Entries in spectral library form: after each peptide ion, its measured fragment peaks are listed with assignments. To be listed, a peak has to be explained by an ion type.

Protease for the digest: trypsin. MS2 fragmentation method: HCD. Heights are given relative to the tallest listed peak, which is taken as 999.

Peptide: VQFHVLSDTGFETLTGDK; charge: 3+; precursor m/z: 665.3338
110.0697;268 imm(H)
120.0795;853 imm(F)
129.1026;422 y1-H2O
147.1126;404 y1
200.1385;471 a2
228.1335;540 b2
319.1583;265 y3
420.2056;402 y4
505.2666;266 b9-H2O++
512.2600;244 b4
542.7751;255 b10++
611.3251;554 b5
634.3419;999 y6
763.3840;922 y7
967.4648;659 y9
1084.5591;571 b10
Estimated confidence: 0.99